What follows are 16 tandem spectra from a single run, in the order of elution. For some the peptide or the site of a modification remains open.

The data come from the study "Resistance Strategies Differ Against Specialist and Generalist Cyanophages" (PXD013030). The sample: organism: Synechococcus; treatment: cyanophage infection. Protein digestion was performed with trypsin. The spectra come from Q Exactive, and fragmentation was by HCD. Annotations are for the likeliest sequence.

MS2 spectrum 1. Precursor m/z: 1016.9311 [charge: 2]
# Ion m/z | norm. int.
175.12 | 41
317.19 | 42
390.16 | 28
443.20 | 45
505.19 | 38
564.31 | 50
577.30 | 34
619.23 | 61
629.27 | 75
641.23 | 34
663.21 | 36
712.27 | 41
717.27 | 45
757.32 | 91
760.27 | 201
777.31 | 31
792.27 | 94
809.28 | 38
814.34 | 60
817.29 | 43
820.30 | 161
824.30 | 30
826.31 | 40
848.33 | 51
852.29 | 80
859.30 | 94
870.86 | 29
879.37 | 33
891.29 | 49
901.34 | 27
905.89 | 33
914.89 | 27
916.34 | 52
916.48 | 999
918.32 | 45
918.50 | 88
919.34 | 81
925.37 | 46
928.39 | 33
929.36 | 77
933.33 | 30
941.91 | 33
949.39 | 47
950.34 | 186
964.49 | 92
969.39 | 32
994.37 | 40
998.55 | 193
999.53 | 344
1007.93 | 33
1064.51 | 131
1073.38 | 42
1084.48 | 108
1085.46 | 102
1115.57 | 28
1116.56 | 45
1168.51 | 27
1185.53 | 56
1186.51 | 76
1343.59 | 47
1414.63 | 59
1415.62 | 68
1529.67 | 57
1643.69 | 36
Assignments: y5 = 390.16, y6 +N[Deamidated] = 505.19, y7 +N = 619.23, y10 +GTA = 848.33, y11 +T = 949.39, b4 = 443.20, b6 +GE = 629.27, b8 +GA = 757.32, b9 +G = 814.34, b10 +N = 928.39, b12 +GV = 1084.48, b13 +T = 1185.53, b15 +GT = 1343.59, b16 +A = 1414.63, b18 +NN[Deamidated] = 1643.69, b20^2+ +GG = 879.37, b21^2+ +A = 914.89, b13-17 = 1168.51, b20-17^2+ = 870.86, b21-18^2+ = 905.89, p-18^2+ = 1007.93
Ranked matches:
* NDGRGEGAGNGVTGTANN[Deamidated]GGAAD (prob. 85%)
* NDGRGEGAGNGVTGTAN[Deamidated]NGGAAD (prob. 15%)
The peaks do not settle the modification site.
Monoisotopic mass: 2031.8478 Da
Mass error: -0.1 ppm
Backbone bonds with an ion: 13 of 22
Order taken from the database: N1-R4, G5-E6, G7-A8, G11-V12, G14-T15, A22-D23

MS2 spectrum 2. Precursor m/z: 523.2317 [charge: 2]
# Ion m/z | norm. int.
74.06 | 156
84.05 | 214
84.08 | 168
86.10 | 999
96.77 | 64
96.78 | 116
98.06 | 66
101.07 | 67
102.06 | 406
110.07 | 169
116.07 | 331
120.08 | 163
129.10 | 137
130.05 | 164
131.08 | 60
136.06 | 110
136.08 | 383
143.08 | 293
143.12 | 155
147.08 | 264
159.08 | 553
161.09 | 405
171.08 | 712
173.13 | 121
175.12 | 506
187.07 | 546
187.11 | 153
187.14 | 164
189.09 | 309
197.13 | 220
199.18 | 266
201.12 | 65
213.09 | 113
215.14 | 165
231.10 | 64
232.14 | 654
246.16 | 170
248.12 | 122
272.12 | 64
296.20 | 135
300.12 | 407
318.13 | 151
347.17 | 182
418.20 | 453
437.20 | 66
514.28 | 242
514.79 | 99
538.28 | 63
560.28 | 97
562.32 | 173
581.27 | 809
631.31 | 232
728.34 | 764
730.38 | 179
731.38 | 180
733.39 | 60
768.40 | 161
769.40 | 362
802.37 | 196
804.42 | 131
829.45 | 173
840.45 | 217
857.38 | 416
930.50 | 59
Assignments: y1 +R = 175.12, y2 +G = 232.14, y3 +D = 347.17, y4 +A = 418.20, y5 +Y = 581.27, y6 +F = 728.34, y7 +E = 857.38, b2 +ST = 189.09, b3 +E = 318.13, b2-18 = 171.08, b3-18 = 300.12, a2 = 161.09, imm(T) = 74.06, imm(E-18) = 84.05, imm(E) = 102.06, imm(F) = 120.08, imm(Y) = 136.08
Ranked matches:
* STEFYADGR (prob. 99%)
Monoisotopic mass: 1044.4512 Da
Mass error: -2.3 ppm
Backbone bonds with an ion: 7 of 8
Order taken from the database: S1-T2

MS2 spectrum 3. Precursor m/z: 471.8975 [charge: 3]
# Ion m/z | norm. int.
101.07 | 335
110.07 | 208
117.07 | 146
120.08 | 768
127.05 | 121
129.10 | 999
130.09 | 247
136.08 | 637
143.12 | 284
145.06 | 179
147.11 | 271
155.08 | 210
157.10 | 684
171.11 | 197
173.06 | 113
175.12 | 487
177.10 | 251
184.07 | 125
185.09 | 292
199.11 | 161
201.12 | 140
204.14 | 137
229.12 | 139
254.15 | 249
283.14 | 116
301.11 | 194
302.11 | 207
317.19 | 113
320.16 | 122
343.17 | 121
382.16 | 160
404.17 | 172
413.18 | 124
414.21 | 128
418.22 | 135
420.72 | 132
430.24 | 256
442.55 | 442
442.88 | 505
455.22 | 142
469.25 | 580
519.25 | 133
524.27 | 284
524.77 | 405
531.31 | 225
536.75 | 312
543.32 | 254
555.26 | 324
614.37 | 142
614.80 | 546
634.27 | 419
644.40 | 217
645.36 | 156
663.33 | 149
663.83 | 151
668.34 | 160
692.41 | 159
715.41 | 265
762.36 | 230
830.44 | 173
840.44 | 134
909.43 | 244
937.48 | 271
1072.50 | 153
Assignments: y1 +K = 147.11, y4 +EQD = 519.25, y5 +D = 634.27, y6 +K = 762.36, y7 +F = 909.43, y7^2+ = 455.22, y8 +Y = 1072.50, y8^2+ = 536.75, y10^2+ +GV = 614.80, y11^2+ +P = 663.33, y11^3+ = 442.55, b2 +SP = 185.09, y1-18 = 129.10, y1-17 = 130.09, a2 = 157.10, int(PGV) = 254.15, int(GVY) = 320.16, imm(Q) = 101.07, imm(F) = 120.08, imm(Y) = 136.08, y11^3+ M+1 = 442.88, y11^2+ M+1 = 663.83
Ranked matches:
* SPGVYFKDEQDK isolated at M+1 (prob. 99%)
Monoisotopic mass: 1411.6620 Da
Backbone bonds with an ion: 8 of 11
Order taken from the database: G3-V4, E9-D11

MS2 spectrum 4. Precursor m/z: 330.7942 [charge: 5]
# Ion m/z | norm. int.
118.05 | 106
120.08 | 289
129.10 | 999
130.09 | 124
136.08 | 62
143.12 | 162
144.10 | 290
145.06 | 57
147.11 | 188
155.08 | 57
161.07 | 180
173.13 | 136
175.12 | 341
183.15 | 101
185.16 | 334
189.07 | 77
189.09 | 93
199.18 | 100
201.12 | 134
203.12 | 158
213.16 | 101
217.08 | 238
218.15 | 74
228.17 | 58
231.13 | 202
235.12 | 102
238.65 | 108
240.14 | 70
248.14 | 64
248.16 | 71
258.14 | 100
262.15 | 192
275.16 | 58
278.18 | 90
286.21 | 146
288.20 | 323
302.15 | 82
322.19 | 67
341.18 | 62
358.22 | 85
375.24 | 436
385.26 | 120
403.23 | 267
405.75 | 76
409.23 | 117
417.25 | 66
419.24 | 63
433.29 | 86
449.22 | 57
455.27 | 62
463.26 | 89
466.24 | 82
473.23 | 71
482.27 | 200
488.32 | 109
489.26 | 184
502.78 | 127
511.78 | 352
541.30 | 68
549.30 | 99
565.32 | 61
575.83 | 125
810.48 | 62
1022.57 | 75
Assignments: y1 +K = 147.11, y2 +T = 248.16, y4 +PH = 482.27, y7 +SIK = 810.48, y7^2+ = 405.75, y8^2+ +N[Deamidated] = 463.26, y9 +P = 1022.57, y9^2+ = 511.78, y10^2+ +K = 575.83, y11^3+ +V = 417.25, b2 +GM = 189.07, y1-18 = 129.10, y1-17 = 130.09, y2-17 = 231.13, y9-18^2+ = 502.78, a2 = 161.07, int(KPN[Deamidated]) = 341.18, int(PN[Deamidated]SIK) = 541.30
Ranked matches:
* GMVLVKPN[Deamidated]SIKPHTK (prob. 99%)
Monoisotopic mass: 1648.9334 Da
Mass error: +0.7 ppm
Backbone bonds with an ion: 9 of 14
Order taken from the database: G1-M2, V3-L4, S9-K11, P12-H13

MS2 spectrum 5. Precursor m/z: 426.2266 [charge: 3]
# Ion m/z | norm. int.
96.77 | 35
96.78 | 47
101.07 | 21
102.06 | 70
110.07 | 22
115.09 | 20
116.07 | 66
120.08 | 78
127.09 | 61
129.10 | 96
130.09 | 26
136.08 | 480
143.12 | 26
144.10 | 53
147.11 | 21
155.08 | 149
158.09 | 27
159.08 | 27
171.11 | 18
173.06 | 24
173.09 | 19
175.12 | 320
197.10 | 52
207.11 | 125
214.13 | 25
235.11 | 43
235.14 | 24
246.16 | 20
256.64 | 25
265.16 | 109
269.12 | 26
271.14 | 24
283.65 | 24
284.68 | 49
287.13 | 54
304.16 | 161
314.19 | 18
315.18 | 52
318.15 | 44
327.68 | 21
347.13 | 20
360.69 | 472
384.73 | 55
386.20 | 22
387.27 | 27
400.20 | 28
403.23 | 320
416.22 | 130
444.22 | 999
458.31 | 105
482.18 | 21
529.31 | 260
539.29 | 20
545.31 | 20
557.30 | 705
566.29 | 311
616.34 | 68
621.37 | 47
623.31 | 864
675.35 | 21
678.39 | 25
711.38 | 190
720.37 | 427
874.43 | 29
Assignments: y1 +R = 175.12, y2 +E = 304.16, y3 +V = 403.23, y4 +Y = 566.29, y4^2+ = 283.65, y5 +G = 623.31, y6 +P = 720.37, y6^2+ = 360.69, b2 +GR = 214.13, b4 +SE[Methyl] = 444.22, b5 +L = 557.30, b6^2+ +P = 327.68, b7 +G = 711.38, y1-17 = 158.09, y2-17 = 287.13, y3-17 = 386.20, b2-17 = 197.10, b5-18 = 539.29, a4 = 416.22, a5 = 529.31, int(PG-28) = 127.09, int(PG) = 155.08, int(PGY) = 318.15, imm(E) = 102.06, imm(Y) = 136.08
Ranked matches:
* GRSE[Methyl]LPGYVER (prob. 85%)
Monoisotopic mass: 1275.6571 Da
Mass error: +0.6 ppm
Backbone bonds with an ion: 8 of 10
Order taken from the database: G1-R2, S3-E4

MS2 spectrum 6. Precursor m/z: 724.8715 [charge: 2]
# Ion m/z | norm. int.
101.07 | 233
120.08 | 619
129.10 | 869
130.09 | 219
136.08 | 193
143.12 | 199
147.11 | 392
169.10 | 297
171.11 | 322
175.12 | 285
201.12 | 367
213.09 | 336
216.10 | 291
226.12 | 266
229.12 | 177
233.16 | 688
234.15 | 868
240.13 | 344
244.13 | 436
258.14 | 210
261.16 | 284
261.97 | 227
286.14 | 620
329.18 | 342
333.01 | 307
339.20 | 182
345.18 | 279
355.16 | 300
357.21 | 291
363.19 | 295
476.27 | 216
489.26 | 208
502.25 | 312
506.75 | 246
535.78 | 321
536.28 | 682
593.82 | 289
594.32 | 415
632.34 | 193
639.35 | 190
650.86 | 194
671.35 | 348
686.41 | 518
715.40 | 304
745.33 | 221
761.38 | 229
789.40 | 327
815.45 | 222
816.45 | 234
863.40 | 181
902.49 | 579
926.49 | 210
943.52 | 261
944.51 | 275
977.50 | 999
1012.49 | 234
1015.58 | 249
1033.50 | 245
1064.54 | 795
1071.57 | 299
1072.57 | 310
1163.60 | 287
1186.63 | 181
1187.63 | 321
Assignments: y1 +R = 175.12, y8 = 977.50, y8^2+ = 489.26, y9 +S = 1064.54, y10 +V = 1163.60, b3 +VN[Deamidated]A = 286.14, a3 = 258.14, imm(Q) = 101.07, imm(Y) = 136.08
Ranked matches:
* VN[Deamidated]AVSPTYAQEIR (prob. 55%)

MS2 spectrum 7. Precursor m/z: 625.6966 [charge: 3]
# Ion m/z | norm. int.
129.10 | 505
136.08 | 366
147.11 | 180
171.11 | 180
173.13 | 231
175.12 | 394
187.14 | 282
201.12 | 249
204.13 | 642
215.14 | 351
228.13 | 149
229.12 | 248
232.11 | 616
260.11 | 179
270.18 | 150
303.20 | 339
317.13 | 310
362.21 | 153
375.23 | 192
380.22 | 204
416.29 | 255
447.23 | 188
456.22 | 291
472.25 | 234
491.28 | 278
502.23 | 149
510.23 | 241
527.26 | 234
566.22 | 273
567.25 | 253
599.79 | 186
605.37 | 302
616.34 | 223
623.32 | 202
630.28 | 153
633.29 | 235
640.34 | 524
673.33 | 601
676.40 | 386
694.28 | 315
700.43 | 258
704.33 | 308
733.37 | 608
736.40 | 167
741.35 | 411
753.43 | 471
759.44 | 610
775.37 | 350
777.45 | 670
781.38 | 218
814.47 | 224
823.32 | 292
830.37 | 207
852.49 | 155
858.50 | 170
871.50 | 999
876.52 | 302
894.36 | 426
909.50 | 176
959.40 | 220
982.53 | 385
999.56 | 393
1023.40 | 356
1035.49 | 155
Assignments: y1 +K = 147.11, y2 +G = 204.13, y3 +V = 303.20, y4 +L = 416.29, y7 +GNL = 700.43, y8 +N = 814.47, y9 +G = 871.50, y10 +Q = 999.56, b5 = 605.37, b6 +A = 676.40, b7 +T = 777.45, b8 +V = 876.52, y1-18 = 129.10, y10-17 = 982.53, b7-18 = 759.44, b7-18^2+ = 380.22, b8-18 = 858.50, int(LVG) = 270.18, imm(Y) = 136.08
Ranked matches:
* K[Methyl]LSYVATVQGNGNLLVGK (prob. 50%)

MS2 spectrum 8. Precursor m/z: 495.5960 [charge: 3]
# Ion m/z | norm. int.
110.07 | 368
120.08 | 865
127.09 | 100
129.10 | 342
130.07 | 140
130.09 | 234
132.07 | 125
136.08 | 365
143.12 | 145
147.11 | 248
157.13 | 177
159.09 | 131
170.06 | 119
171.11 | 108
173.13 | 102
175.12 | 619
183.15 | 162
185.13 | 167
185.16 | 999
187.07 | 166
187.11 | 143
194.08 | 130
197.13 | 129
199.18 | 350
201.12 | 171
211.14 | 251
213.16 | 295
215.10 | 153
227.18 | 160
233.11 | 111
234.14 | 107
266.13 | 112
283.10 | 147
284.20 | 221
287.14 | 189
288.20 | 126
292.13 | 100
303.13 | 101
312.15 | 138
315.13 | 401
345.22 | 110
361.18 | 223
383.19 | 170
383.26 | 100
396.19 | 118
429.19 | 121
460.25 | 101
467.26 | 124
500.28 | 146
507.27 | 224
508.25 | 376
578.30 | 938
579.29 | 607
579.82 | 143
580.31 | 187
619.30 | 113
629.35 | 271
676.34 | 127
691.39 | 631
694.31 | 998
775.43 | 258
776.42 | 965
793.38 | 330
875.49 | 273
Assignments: y1 +R = 175.12, y3 +AD = 361.18, y4 +F = 508.25, y7 +ADV = 793.38, b2 +HQ = 266.13, b5 +AGL = 507.27, b6 +A = 578.30, b7 +L = 691.39, imm(H) = 110.07, imm(F) = 120.08
Ranked matches:
* HQAGLALADVFADR isolated at M+1 (prob. 99%)
Monoisotopic mass: 1482.7579 Da
Backbone bonds with an ion: 7 of 13
Order taken from the database: H1-Q2, A3-L5, A8-V10, A12-D13

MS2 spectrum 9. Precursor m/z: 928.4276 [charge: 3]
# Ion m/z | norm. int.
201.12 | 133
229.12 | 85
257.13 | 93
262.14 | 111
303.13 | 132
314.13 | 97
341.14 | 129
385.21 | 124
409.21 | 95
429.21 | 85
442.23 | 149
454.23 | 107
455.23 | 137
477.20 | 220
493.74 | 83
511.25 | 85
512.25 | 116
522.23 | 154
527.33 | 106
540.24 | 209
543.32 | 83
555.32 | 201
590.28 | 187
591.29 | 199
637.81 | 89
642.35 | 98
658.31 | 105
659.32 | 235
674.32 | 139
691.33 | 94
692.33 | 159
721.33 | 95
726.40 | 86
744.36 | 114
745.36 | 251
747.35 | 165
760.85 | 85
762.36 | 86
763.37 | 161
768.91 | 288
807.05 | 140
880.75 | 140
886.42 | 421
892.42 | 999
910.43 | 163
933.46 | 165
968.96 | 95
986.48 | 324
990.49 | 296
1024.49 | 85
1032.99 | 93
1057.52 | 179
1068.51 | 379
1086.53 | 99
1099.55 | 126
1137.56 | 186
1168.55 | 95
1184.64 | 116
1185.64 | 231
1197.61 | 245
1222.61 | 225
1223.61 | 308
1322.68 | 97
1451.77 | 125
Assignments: y2 +DK = 262.14, y3 +F = 409.21, y9 = 990.49, y10 +F = 1137.56, y11^2+ +H = 637.81
Ranked matches:
* QAM[Oxidation]AEAQARGENFSHFGPEANIFDK isolated at M+2 (prob. 60%)
* QAM[Oxidation]AEAQARGEN[Deamidated]FSHFGPEANIFDK isolated at M+1 (prob. 15%)
* QAM[Oxidation]AEAQ[Deamidated]ARGENFSHFGPEANIFDK isolated at M+1 (prob. 5%)
Deamidation and a 13C precursor both add about 1 Da.

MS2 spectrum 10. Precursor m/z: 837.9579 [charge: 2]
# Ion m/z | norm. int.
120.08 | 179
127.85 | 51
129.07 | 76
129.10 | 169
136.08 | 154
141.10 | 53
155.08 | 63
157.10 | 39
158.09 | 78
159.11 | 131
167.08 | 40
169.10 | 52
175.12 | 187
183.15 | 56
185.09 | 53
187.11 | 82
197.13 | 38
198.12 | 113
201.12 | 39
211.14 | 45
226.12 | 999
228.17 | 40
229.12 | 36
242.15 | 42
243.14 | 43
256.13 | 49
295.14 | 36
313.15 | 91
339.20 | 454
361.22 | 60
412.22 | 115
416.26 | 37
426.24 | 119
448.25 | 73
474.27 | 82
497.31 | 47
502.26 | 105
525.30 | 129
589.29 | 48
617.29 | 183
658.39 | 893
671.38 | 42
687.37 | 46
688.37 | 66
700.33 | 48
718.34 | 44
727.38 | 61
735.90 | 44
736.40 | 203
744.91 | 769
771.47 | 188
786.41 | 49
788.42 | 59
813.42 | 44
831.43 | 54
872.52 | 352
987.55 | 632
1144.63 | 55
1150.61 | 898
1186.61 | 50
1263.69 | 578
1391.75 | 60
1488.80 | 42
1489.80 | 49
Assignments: none made
Ranked matches: no peptide assigned

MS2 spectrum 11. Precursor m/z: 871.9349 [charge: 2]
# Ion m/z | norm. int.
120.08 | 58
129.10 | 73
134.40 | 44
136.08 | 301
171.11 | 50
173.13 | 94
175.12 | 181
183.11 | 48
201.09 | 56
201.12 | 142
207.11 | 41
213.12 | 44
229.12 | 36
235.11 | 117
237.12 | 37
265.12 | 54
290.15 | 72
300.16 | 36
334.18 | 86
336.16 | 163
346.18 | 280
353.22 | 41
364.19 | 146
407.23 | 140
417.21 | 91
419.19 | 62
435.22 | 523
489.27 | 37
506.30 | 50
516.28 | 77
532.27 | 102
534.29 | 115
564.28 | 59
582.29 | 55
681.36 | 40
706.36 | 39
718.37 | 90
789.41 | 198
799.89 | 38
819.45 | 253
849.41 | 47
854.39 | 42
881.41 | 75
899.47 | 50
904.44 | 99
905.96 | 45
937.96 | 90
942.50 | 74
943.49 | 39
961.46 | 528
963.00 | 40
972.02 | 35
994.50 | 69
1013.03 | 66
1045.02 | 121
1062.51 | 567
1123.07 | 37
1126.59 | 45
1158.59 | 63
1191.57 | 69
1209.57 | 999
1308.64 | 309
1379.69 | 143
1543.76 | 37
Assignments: y1 +R = 175.12, y2 +D = 290.15, y3 +E = 419.19, y4 +L = 532.27, y6 +SV = 718.37, y7 +A = 789.41, y8 +D = 904.44, y9 +G = 961.46, y10 +T = 1062.51, y11 +F = 1209.57, y12 +V = 1308.64, y13 +A = 1379.69, b2 +VT = 201.12, b3 +Y = 364.19, b4 +A = 435.22, b5 +V = 534.29, b6 +F = 681.36, y11-18 = 1191.57, b2-18 = 183.11, b3-18 = 346.18, b4-18 = 417.21, b5-18 = 516.28, a2 = 173.13, a4 = 407.23, a5 = 506.30, int(AV) = 171.11, int(YA-28) = 207.11, int(YA) = 235.11, int(TY-28) = 237.12, int(TY) = 265.12, int(YAV) = 334.18, int(TYA) = 336.16, imm(F) = 120.08, imm(Y) = 136.08
Ranked matches:
* VTYAVFTGDASVLEDR (prob. 99%)
Monoisotopic mass: 1741.8523 Da
Mass error: +1.7 ppm
Backbone bonds with an ion: 13 of 15
Order taken from the database: V1-T2, S11-V12

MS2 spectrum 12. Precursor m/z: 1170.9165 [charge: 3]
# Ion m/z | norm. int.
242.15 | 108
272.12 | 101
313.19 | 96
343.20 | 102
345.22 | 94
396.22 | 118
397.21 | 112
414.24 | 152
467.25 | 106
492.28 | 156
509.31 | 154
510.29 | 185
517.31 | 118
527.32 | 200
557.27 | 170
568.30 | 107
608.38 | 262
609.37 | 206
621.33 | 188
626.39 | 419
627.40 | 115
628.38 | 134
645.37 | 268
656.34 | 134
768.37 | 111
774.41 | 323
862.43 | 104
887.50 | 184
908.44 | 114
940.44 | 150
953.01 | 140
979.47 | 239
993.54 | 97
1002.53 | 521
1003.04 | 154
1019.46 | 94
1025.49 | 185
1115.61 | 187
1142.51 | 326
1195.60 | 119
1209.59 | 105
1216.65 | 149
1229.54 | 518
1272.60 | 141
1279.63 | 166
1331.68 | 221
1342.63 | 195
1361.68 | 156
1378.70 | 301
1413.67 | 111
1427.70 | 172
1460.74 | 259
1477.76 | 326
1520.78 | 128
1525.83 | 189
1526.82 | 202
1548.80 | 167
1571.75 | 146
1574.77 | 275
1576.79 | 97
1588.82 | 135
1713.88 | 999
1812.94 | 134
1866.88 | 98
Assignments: y3 +GIR = 345.22, y5 +TA = 517.31, y7 +GA = 645.37, y8 +E = 774.41, y9 +I = 887.50, y10 +D = 1002.53, y11 +L = 1115.61, y12 +T = 1216.65, y13 +D = 1331.68, y15 +NE = 1574.77, y27^2+ = 1427.70, b3 +VGD = 272.12, b5 +VW = 557.27, b6 +V = 656.34, b13 = 1361.68, b14 +V = 1460.74, b15 +Q = 1588.82, int(AGI) = 242.15, int(TAGI) = 343.20, int(VVQS) = 414.24
Ranked matches:
* VGDVWVGSEHPVVVQSM[Oxidation]INEDTLDIEGATAGIR isolated at M+1 (prob. 99%)
Monoisotopic mass: 3508.7144 Da
Backbone bonds with an ion: 16 of 32
Order taken from the database: V1-D3, V4-W5, G7-V13, S16-I18, N19-E20, G27-A28, T29-A30, G31-R33

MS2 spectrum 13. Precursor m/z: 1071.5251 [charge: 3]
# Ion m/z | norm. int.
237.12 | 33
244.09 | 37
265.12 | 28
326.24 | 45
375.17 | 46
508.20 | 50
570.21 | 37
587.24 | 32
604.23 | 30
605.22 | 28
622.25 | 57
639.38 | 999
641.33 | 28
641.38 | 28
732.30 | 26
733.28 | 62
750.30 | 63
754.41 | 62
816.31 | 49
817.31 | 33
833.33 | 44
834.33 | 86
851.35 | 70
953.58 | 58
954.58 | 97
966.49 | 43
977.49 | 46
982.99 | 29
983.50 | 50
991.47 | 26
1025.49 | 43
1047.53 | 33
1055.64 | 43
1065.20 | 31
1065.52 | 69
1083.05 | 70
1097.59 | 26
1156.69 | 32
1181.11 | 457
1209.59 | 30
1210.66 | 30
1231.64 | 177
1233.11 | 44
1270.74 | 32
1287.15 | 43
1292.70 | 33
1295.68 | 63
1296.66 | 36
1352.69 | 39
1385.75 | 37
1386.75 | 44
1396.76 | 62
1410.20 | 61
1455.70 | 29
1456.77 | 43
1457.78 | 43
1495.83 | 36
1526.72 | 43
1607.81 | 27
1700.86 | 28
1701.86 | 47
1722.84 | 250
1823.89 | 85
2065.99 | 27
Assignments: y6 = 639.38, y7 +D = 754.41, y9 +PD = 966.49, y12 +GLR = 1292.70, y19^2+ = 1047.53, y20^2+ +A = 1083.05, y22^2+ +PV = 1181.11, y23^2+ +T = 1231.64, y24^2+ +Q = 1295.68, y25^2+ +N = 1352.69, y26^2+ +D = 1410.20, b2 +YT = 265.12, b4 +QD = 508.20, b5 +N = 622.25, b6 +Q = 750.30, b7 +T = 851.35, y24-17^2+ = 1287.15, b3-18 = 375.17, b5-18 = 604.23, b5-17 = 605.22, b6-18 = 732.30, b6-17 = 733.28, b7-18 = 833.33, b7-17 = 834.33, a2 = 237.12, p-18^3+ = 1065.20, p-17^3+ = 1065.52, int(QD) = 244.09
Ranked matches:
* YTQDNQTPVAEMAVQ[Deamidated]IEGLRPDDPPGQLK isolated at M+1 (prob. 90%)
Monoisotopic mass: 3210.5503 Da
Backbone bonds with an ion: 12 of 28
Order taken from the database: Y1-T2, P8-V9, E11-E17, G18-R20, P21-D22, P24-K29

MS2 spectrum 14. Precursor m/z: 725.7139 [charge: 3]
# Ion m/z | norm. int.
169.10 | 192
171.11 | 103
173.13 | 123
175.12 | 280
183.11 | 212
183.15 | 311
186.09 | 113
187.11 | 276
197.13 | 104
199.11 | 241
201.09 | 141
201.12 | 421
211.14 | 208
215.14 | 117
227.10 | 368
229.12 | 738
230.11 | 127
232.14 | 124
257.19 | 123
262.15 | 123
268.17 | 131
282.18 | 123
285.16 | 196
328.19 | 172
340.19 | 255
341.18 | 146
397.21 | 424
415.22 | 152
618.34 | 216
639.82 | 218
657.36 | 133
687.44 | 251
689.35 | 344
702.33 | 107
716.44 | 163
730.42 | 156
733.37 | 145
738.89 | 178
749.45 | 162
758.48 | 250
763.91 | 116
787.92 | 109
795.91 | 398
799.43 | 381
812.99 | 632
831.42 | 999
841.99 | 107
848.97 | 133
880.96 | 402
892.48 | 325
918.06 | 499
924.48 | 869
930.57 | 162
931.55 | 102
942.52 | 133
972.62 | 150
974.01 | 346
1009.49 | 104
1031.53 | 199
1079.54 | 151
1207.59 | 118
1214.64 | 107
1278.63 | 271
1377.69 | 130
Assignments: y1 +R = 175.12, y2 +G = 232.14, y6 = 733.37, y9 +AM[Oxidation]K = 1079.54, y10 +Q = 1207.59, y11 +A = 1278.63, y11^2+ = 639.82, y12 +V = 1377.69, y12^2+ = 689.35, y13^2+ +V = 738.89, y14^2+ +N = 795.91, y15^2+ +A = 831.42, y16^2+ +V = 880.96, y17^2+ +S = 924.48, y18^2+ +V = 974.01, y19^2+ +D = 1031.53, b2 +LD = 229.12, b3 +V = 328.19, b4 +S = 415.22, y12-64^2+ = 657.36, y14-64^2+ = 763.91, y15-64^2+ = 799.43, y17-64^2+ = 892.48, b4-18 = 397.21, a2 = 201.12, int(VS-18) = 169.10, int(VA) = 171.11, int(AN) = 186.09, int(VS) = 187.11, int(ATG) = 230.11, int(VAN) = 285.16
Ranked matches:
* LDVSVANVVAQAM[Oxidation]KE[Methyl]WATGR (prob. 85%)
Monoisotopic mass: 2174.1154 Da
Mass error: +2.1 ppm
Backbone bonds with an ion: 14 of 19
Order taken from the database: A12-K14, E15-T18

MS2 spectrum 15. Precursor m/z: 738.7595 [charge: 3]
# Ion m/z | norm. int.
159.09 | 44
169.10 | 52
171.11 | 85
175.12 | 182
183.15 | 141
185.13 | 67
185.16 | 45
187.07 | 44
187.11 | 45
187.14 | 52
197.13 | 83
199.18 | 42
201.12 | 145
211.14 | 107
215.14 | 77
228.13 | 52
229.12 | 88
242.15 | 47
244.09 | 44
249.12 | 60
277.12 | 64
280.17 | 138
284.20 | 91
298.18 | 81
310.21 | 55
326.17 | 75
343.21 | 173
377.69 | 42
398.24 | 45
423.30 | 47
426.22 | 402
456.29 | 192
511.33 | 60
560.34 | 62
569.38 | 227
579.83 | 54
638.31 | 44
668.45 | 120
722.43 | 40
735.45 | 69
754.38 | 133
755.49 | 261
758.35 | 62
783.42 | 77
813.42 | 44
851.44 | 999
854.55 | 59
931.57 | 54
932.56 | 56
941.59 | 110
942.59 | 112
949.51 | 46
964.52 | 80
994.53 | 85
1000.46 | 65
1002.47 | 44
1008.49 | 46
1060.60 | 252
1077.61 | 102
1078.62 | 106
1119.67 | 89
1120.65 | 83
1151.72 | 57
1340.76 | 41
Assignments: none made
Ranked matches: unidentified

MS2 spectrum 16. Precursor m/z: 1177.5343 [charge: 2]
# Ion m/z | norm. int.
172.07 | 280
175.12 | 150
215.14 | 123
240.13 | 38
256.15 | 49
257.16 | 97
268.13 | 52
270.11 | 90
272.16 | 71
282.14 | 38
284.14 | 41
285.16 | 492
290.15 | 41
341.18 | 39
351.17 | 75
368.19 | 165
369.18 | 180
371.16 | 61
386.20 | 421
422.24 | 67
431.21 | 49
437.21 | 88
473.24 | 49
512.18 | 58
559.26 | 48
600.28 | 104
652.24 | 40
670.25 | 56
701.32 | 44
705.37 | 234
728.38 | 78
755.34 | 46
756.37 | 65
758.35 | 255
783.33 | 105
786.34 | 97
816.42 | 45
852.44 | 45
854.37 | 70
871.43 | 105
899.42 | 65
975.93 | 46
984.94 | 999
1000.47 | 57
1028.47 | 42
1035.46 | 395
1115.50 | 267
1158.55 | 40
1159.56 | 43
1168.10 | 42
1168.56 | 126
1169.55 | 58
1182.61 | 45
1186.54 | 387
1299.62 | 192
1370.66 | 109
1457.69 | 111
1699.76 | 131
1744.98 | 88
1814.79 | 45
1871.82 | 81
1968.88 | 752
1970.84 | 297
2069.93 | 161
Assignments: y1 +R = 175.12, y2 +D = 290.15, y3 +F = 437.21, y4 +Y = 600.28, y5 +T = 701.32, y6 +G = 758.35, y7 +I = 871.43, y8 +E = 1000.47, b2 +NG = 172.07, b3 +I = 285.16, b4 +T = 386.20, b3-17 = 268.13, b4-18 = 368.19, b4-17 = 369.18, a3 = 257.16, int(GIT) = 272.16
Ranked matches:
* NGITQGDC[Carbamidomethyl]SSLMSEIGTYFDR isolated at M+3 (prob. 90%)
Monoisotopic mass: 2350.0206 Da
Backbone bonds with an ion: 11 of 20
Order taken from the database: N1-G2, Q5-S13